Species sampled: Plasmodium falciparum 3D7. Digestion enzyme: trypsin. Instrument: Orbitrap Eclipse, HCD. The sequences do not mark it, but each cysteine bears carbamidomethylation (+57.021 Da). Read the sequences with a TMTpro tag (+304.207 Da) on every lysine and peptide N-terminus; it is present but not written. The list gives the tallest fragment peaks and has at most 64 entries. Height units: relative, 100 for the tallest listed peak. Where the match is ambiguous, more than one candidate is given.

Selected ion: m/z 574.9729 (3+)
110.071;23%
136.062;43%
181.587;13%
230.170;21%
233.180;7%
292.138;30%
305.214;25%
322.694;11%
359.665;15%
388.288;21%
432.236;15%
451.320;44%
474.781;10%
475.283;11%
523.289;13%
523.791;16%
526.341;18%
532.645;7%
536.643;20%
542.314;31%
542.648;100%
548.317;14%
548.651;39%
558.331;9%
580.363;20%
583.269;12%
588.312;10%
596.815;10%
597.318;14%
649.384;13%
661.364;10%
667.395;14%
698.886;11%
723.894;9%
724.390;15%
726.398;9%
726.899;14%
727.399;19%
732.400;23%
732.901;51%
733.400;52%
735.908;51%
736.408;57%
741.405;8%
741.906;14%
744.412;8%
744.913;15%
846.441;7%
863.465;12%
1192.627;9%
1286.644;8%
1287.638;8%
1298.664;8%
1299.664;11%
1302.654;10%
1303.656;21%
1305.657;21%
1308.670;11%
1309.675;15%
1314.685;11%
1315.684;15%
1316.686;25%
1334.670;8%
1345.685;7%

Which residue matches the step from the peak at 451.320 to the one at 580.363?
Spacing 129.043 -> glutamate (E), residue mass 129.043.

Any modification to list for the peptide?
Yes. To report: phosphorylation on S7.

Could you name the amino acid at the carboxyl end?
That is lysine (K).

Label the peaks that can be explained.
y1 (451.320), y2 (580.363), b5 (863.465), b5++ (432.236), y3-H3PO4 (649.384), b2-NH3 (558.331), b3-H2O++ (322.694), b4-NH3 (732.400), b5-NH3 (846.441), b7-H3PO4++ (523.289), precursor-H3PO4+++ (542.314), whole tag (305.214), b7-H3PO4++ isotope (523.791)

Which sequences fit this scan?
* RNSSNLS[+79.9663]EK [secure]